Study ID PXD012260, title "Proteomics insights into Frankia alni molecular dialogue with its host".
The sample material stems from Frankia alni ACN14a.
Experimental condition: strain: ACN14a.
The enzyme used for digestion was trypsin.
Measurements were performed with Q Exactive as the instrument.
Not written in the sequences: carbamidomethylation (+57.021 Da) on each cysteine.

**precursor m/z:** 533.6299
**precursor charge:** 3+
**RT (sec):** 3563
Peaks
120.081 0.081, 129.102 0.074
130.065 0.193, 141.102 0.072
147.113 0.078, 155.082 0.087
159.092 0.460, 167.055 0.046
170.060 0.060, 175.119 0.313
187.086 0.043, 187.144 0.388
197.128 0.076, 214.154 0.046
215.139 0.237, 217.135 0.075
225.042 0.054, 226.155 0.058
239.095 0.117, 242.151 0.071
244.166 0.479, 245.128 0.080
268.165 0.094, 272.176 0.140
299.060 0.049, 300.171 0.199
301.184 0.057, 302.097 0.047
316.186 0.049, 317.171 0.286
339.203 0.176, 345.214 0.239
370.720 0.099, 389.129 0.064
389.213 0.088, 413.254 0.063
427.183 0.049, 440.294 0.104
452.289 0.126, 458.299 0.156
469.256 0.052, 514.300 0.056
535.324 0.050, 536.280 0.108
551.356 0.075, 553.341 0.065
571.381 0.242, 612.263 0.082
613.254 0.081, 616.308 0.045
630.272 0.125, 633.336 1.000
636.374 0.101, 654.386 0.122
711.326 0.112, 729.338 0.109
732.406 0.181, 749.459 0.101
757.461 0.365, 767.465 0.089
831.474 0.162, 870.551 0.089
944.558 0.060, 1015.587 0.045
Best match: QLSDEGVIWLLTPK
How sure: 0.99
Modified residues: none
Molecular formula: C74H119N17O22
Calculated monoisotopic mass: 1597.8716 Da
Precursor error: -2.3 ppm
Matched intensity: 39%
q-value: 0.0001
Organism: Frankia alni
Observed mass: 1597.868 Da
Residues whose order the peaks leave open: Q1-L2, S3-G6
Fragment ions: 244.17 y2; 159.09 imm W; 757.46 y6; 571.38 y5; 345.21 y3; 458.30 y4; 630.27 b6; 711.33 b7-H2O; 729.34 b7; 440.29 y4-H2O; 370.72 y6-NH3^2+; 870.55 y7; 612.26 b6-H2O; 613.25 b6-NH3; 147.11 y1; 129.10 y1-H2O; 242.15 b2; 389.13 int. SDEG; 413.25 int. IWL; 226.16 y2-H2O; 301.18 a3; 514.30 int. WLLT; 427.18 b4-NH3; 302.10 int. DEG; 214.15 a2